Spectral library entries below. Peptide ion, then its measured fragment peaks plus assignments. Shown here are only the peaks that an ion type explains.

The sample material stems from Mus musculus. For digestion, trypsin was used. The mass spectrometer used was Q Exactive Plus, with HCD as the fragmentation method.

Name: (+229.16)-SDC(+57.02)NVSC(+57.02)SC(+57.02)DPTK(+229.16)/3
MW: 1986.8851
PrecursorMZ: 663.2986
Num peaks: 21
133.043 19 imm. C(cam)
220.075 7 int SC(+57.02)-CO
230.059 5 int SC(+57.02)-H2O
230.170 38 tag ion
248.069 20 int SC(+57.02)
276.064 6 int DC(+57.02)
287.691 18 y3^2+
363.096 6 int SC(+57.02)D
376.275 38 y1
432.228 19 b2
477.322 24 y2
556.364 6 y3-H2O
574.375 100 y3
592.258 15 b3
678.305 10 a4
689.401 13 y4
706.301 56 b4
777.374 16 a5
805.369 22 b5
874.387 7 b6-H2O
892.401 13 b6
Probability correct: 99%